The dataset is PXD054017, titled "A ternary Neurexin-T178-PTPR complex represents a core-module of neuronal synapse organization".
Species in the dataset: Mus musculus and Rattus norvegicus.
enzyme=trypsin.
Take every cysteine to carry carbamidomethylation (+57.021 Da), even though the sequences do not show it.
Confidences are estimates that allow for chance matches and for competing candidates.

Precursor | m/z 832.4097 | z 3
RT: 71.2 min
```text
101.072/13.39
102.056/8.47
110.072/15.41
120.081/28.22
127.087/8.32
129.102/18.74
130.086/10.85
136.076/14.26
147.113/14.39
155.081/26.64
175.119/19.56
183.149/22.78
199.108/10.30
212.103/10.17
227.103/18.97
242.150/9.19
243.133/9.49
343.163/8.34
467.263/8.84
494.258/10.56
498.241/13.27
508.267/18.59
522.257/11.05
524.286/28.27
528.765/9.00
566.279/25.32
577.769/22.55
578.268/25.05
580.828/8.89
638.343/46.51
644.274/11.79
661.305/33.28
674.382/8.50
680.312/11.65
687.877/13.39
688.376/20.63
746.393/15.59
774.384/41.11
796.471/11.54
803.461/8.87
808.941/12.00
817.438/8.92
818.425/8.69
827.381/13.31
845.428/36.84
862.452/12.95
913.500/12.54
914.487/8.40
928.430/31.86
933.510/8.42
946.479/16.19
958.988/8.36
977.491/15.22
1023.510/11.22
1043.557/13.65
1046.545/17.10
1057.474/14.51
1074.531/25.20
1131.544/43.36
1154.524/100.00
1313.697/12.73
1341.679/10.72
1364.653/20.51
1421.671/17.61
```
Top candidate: [Formyl]-RQNAYIATQGPLPETFGDFWR (likely)
Explained peaks: y1 at 175.119, y3 at 508.267, y5 at 680.312, y6 at 827.381, y7 at 928.430, y8 at 1057.474, y9 at 1154.524, y9 2+ at 577.769, y11 at 1364.653, y12 at 1421.671, b4 at 498.241, b5 at 661.305, b6 at 774.384, b7 at 845.428, b8 at 946.479, b9 at 1074.531, b10 at 1131.544, b10 2+ at 566.279, b12 at 1341.679, b5-NH3 at 644.274, b9-H2O 2+ at 528.765, a6 at 746.393, a12 at 1313.697, int(GP-CO) at 127.087, int(GP) at 155.081, int(PE-CO) at 199.108, int(PE) at 227.103, Imm-Q at 101.072, Imm-E at 102.056, Imm-F at 120.081, Imm-Y at 136.076, y9 2+ M+1 at 578.268